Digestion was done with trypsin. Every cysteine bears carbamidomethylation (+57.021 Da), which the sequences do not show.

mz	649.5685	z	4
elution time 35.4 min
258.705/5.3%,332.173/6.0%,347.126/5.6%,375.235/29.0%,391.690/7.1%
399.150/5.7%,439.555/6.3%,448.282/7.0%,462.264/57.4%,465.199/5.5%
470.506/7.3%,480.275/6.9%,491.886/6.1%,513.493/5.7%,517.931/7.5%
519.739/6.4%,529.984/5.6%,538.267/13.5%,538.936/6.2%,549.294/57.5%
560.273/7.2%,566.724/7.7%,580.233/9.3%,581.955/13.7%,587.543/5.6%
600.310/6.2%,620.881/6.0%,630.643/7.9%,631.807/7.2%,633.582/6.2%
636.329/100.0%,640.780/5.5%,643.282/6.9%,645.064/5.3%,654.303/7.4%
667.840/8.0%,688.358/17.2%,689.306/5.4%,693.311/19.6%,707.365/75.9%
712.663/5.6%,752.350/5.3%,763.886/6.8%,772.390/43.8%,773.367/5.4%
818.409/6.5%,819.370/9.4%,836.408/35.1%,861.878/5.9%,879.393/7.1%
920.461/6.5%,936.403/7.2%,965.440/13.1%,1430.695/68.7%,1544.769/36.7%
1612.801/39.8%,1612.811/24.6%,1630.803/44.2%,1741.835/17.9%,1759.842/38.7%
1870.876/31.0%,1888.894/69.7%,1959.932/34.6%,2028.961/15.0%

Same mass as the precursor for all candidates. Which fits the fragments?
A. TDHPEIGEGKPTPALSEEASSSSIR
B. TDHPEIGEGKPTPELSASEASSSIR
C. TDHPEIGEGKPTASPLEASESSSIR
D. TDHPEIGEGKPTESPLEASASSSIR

A fits best. Matched b and y ions per candidate: 18 for A, 10 for B, 12 for C and 10 for D.

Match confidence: 0.99
Ion assignments:
375.235,y3
462.264,y4
549.294,y5
580.233,b5
631.807,b12++
636.329,y6
645.064,p-H2O++++
693.311,b6
707.365,y7
763.886,b15-NH3++
772.390,b15++
818.409,y8-H2O
819.370,y8-NH3
836.408,y8
879.393,b8
936.403,b9
965.440,y9
1430.695,b14
1612.801,b16-H2O
1630.803,b16
1741.835,b17-H2O
1759.842,b17
1870.876,b18-H2O
1888.894,b18
1959.932,b19
2028.961,b20-H2O